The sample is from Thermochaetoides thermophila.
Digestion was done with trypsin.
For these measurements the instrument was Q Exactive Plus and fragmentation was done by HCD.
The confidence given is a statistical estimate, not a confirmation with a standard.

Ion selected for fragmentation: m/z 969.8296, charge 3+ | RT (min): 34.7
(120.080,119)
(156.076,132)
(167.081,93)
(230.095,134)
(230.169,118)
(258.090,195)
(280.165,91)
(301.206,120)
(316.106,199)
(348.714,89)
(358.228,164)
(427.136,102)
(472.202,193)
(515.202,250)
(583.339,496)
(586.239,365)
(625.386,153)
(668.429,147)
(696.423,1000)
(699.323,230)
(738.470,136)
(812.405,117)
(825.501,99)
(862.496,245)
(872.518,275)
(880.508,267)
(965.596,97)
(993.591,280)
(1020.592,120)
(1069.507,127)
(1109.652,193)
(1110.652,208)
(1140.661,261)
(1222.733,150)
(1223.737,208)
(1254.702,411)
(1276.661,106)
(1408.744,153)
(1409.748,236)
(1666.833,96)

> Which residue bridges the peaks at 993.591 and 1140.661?
The observed gap, 147.070, agrees with the residue mass of phenylalanine (F), 147.068.

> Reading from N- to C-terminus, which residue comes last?
H = histidine.

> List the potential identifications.
1. [+229.1629]-APANLPSIFNPTSADIEQLLAAQC[+57.0215]H 99%

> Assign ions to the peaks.
156.076 -> y1 | 316.106 -> y2 | 515.202 -> y4 | 586.239 -> y5 | 699.323 -> y6 | 812.405 -> y7 | 1069.507 -> y9 | 301.206 -> b1 | 583.339 -> b4 | 696.423 -> b5 | 880.508 -> b7 | 993.591 -> b8 | 1140.661 -> b9 | 1254.702 -> b10 | 427.136 -> y3-17 | 862.496 -> b7-18 | 668.429 -> a5 | 965.596 -> a8 | 472.202 -> PTSAD internal | 120.080 -> imm(F) | 230.169 -> cleaved tag

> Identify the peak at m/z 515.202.
m/z 515.202: y4, the last 4 residues (AQCH), charge 1+.

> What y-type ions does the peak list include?
y1, y2, y4, y5, y6, y7 and y9.

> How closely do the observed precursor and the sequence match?
Error -4.5 ppm vs. calculated m/z 969.8339.

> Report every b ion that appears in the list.
b1, b4, b5, b7, b8, b9 and b10.